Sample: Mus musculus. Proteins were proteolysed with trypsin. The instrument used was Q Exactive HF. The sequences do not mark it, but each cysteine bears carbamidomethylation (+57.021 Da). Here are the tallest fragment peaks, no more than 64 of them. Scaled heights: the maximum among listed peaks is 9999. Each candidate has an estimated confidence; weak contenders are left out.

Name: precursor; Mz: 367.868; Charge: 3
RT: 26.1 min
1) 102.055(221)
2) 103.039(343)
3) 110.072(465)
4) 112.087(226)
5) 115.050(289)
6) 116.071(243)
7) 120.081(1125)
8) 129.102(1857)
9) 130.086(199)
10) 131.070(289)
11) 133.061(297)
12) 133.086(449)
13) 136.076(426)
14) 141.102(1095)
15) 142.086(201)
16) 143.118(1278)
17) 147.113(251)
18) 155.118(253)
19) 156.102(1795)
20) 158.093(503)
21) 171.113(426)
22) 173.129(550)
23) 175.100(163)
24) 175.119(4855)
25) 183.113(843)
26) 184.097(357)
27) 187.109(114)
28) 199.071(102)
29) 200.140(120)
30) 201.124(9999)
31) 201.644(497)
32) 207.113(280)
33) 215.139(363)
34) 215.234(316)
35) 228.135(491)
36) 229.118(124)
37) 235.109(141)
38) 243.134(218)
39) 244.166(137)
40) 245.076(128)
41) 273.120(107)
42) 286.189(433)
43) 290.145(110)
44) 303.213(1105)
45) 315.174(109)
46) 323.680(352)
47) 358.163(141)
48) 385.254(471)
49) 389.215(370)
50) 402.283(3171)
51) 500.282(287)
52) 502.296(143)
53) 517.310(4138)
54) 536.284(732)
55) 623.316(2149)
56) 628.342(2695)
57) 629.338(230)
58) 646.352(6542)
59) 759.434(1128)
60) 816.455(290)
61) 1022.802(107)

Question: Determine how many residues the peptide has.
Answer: 10 residues in total.

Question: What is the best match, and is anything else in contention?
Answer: DIGGLEDVKR, probability 99%

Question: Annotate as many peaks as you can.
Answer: 102.055 E immonium, 112.087 R-NH3 immonium, 115.050 int GG, 143.118 int IG-CO, 158.093 y1-NH3, 171.113 int IG, 175.119 y1, 201.124 a2, 201.644 y3²⁺, 215.139 int LE-CO, 228.135 int IGG, 229.118 b2, 243.134 int LE, 245.076 int ED, 286.189 y2-NH3, 303.213 y2, 323.680 y5²⁺, 358.163 int LED, 385.254 y3-NH3, 402.283 y3, 500.282 y4-NH3, 517.310 y4, 628.342 y5-H2O, 646.352 y5, 759.434 y6, 816.455 y7